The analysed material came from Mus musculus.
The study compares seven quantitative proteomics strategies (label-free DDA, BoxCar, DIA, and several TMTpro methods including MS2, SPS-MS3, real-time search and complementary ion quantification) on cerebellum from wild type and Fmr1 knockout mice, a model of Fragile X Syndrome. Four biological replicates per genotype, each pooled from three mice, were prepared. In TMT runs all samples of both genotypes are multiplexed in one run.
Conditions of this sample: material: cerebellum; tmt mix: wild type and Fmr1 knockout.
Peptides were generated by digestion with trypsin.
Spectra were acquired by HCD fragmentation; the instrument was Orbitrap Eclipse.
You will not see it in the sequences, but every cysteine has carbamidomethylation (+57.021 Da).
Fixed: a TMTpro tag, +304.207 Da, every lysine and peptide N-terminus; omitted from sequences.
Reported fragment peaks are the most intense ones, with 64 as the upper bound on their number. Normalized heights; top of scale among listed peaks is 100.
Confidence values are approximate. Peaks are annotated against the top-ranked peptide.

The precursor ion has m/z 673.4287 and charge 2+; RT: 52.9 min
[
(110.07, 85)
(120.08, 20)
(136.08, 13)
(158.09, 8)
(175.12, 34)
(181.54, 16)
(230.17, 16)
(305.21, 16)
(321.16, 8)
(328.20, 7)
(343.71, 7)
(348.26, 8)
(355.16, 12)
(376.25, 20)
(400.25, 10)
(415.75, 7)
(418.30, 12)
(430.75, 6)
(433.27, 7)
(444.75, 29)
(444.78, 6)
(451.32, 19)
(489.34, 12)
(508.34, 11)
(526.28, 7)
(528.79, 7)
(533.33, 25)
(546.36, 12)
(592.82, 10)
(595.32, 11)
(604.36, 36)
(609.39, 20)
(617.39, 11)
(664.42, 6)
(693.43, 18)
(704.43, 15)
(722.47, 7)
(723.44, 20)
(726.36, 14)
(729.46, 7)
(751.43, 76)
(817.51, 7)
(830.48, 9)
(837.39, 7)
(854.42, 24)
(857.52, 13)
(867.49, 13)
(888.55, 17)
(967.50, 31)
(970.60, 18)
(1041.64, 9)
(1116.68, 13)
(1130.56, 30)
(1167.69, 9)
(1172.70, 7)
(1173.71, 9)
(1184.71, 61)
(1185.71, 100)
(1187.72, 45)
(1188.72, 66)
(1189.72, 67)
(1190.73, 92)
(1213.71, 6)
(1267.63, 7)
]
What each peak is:
m/z 175.12: y1
m/z 729.46: y7
m/z 857.52: y8
m/z 970.60: y9
m/z 376.25: b1
m/z 489.34: b2
m/z 617.39: b3
m/z 704.43: b4
m/z 817.51: b5
m/z 888.55: b6
m/z 158.09: y1-17
m/z 328.20: y3-17
m/z 348.26: a1
m/z 664.42: precursor-18(2+)
m/z 305.21: cleaved tag
Plausible peptides:
  ALQSLALGLR (90%)
Modified residues: only the fixed ones
Formula: C54[13C]7H109N15[15N]2O16
Monoisotopic mass: 1344.8414 Da
Mass error: +1.1 ppm
Explained intensity: 15%
Backbone bonds with an ion: 7 of 9
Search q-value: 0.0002
Measured neutral mass: 1344.843 Da
Order taken from the database: L7-L9
Probably co-isolated: IDAFHYIQMGTVYR, 3+, precursor 673.36. Ions: b2 533.33, y5 595.32, b3 604.36, y6 726.36, b4 751.43, y7 854.42, y8 967.50, y9 1130.56, y10 1267.63